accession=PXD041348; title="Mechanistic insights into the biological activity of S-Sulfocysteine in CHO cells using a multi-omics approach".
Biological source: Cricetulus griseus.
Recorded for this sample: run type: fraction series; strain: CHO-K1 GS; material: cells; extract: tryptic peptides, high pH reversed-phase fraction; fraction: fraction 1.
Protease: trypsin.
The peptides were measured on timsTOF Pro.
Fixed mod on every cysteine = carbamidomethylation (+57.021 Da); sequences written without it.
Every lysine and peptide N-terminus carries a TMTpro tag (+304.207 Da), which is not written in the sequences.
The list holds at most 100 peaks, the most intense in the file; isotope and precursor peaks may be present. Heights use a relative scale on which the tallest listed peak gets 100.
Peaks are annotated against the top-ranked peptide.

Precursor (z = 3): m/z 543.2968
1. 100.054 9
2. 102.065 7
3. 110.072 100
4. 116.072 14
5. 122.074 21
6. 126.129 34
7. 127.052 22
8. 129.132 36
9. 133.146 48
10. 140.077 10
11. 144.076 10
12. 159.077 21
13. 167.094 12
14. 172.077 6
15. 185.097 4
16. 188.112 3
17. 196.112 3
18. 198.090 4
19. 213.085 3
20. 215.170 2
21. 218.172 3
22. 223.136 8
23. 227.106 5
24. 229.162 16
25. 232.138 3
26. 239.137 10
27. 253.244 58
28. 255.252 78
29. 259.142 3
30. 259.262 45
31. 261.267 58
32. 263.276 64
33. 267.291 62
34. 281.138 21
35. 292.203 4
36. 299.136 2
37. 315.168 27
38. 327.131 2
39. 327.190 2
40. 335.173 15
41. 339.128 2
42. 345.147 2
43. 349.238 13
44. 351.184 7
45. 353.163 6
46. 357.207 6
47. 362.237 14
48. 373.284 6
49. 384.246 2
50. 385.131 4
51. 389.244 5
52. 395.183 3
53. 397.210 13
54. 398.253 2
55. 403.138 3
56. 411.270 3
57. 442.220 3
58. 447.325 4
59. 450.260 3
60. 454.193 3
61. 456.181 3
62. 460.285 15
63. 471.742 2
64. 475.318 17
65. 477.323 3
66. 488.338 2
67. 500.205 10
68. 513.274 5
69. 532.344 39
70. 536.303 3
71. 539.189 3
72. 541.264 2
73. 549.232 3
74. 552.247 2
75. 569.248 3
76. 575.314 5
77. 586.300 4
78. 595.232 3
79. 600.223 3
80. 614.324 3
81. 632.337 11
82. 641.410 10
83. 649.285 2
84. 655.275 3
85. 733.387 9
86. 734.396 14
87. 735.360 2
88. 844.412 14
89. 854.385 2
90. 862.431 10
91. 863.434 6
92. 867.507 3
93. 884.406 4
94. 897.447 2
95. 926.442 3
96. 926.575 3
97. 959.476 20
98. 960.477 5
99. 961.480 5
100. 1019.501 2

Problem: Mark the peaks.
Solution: immonium H 110.07, reporter ion 133.15, b3 532.34, reporter ion 129.13, reporter ion 126.13, y9 959.48, b2 475.32, y4 460.29, y8-H2O 844.41, b1 362.24, y6 632.34, y8 862.43, y7 733.39, y8 M+1 863.43, y9 M+1 960.48, y9 M+2 961.48, y3 389.24, y5 575.31, a2 447.33, y6-H2O 614.32, y2-NH3 259.14

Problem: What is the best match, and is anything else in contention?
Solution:
1. GLGHPETGDAITR: almost certain, 99%

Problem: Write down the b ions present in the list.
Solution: b1, b2 and b3.

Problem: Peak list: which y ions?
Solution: y3, y4, y5, y6, y7, y8 and y9.